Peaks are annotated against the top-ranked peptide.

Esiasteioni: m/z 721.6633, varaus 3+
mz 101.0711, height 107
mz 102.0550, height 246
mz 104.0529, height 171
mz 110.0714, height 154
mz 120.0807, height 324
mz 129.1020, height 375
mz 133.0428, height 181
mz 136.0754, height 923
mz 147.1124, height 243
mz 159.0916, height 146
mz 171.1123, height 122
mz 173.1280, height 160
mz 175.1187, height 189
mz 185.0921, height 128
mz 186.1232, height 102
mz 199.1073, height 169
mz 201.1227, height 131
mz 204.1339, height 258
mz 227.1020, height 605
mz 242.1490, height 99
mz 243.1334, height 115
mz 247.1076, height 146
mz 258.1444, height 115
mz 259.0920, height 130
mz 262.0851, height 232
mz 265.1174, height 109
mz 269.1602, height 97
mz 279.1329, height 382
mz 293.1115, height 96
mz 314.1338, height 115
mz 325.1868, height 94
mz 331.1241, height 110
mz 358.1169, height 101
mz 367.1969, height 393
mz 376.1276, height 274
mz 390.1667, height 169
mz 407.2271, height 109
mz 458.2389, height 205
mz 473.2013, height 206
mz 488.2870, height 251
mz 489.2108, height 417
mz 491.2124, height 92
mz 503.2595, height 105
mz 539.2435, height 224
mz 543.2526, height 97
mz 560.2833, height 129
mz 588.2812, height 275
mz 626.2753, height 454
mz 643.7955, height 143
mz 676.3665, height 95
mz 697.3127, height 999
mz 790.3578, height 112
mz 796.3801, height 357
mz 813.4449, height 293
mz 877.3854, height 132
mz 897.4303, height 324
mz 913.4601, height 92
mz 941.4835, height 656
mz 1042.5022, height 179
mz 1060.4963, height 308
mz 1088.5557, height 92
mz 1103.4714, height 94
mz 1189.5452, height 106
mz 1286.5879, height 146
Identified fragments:
| m/z | ion |
|---|---|
| 102.0550 | immonium E |
| 104.0529 | immonium M |
| 129.1020 | y1-18 |
| 133.0428 | a1 |
| 136.0754 | immonium Y |
| 147.1124 | y1 |
| 171.1123 | int VA |
| 173.1280 | int TV-28 |
| 185.0921 | int SP |
| 186.1232 | y2-18 |
| 199.1073 | int PE-28 |
| 201.1227 | int TV |
| 204.1339 | y2 |
| 227.1020 | int PE |
| 247.1076 | int YT-18 |
| 258.1444 | int VAS |
| 262.0851 | b2 |
| 265.1174 | int YT |
| 293.1115 | int EY |
| 314.1338 | int SPE |
| 331.1241 | int ASGD |
| 358.1169 | b3-18 |
| 367.1969 | y3 |
| 376.1276 | b3 |
| 390.1667 | int PEY |
| 458.2389 | int NLVM |
| 489.2108 | b4 |
| 491.2124 | int PEYT |
| 539.2435 | y5 |
| 560.2833 | a5 |
| 588.2812 | b5 |
| 626.2753 | y6 |
| 643.7955 | y12^2+ |
| 697.3127 | y7 |
| 790.3578 | b7 |
| 796.3801 | y8 |
| 877.3854 | b8 |
| 897.4303 | y9 |
| 1060.4963 | y10 |
| 1189.5452 | y11 |
| 1286.5879 | y12 |
Sequence: C[+57.0215]TNLVMASPEYTVASGDYGK
Confidence: 99%
PTMs: carbamidomethylation on C1
Molecular formula: C92H143N23O33S2
Calculated mass: 2161.9660 Da
Precursor neutral mass: 2161.968 Da

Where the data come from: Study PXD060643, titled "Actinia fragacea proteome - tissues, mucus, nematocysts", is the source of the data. The sample comes from Actinia fragacea. Digestion enzyme: trypsin. The peptides were measured on Q Exactive HF.